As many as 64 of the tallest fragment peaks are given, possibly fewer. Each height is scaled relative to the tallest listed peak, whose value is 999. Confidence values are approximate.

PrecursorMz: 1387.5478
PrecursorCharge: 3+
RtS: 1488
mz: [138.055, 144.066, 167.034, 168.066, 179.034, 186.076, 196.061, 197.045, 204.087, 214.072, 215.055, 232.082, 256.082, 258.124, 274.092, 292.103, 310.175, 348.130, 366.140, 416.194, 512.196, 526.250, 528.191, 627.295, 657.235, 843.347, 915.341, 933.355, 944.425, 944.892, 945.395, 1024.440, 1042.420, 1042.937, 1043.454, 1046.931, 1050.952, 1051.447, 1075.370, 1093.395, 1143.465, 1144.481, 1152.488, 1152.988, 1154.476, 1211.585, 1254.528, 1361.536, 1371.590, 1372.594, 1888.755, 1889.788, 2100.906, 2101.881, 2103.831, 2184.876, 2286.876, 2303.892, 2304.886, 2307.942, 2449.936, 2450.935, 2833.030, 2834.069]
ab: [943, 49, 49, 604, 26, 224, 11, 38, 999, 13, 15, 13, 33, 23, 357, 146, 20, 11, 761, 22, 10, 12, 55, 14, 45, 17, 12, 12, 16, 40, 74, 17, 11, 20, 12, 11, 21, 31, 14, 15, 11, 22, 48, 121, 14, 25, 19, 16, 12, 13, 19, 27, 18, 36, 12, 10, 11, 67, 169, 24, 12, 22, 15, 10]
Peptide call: AWGTPC(cam)EMC(cam)PAVN(HexNAc4Hex5Fuc1NeuAc1)TSEYK
ID confidence: 90%
Molecular formula: C168H262N28O87S3; Monoisotopic mass: 4159.6100 Da; Matched intensity: 82%; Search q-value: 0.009; Protein match: Fibrillin-1 (FBN1, P35555); Residues: 1569-1586; Protein's organism: Homo sapiens; Measured neutral mass: 4159.622 Da
Matched peaks: 204.087 (oxonium HexNAc), 138.055 (oxonium HexNAc fragment), 366.140 (oxonium HexHexNAc), 168.066 (oxonium HexNAc-2H2O), 274.092 (oxonium NeuAc-H2O), 186.076 (oxonium HexNAc-H2O), 292.103 (oxonium NeuAc), 1152.988 (Y1^2 iso1), 528.191 (oxonium Hex2HexNAc), 144.066 (oxonium HexNAc fragment), 1152.488 (Y1^2), 657.235 (oxonium HexHexNAcNeuAc), 1051.447 (Y0^2 iso1), 258.124 (b2), 416.194 (b4), 1050.952 (Y0^2), 310.175 (y2), 2100.906 (Y0), 843.347 (y14^2), 1093.395 (b9), 1075.370 (b9-18), 627.295 (y5), 526.250 (y4), 915.341 (b8-18), 933.355 (b8), 512.196 (oxonium HexHexNAcFuc)

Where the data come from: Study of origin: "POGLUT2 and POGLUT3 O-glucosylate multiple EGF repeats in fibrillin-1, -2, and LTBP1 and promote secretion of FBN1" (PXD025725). Derived from Homo sapiens. The sample: strain: HEK293T; material: recombinant protein purified from conditioned medium; genotype: wild type; protein: FBN1 C-terminal fragment. Digestion: trypsin. Measured on Q Exactive (HCD).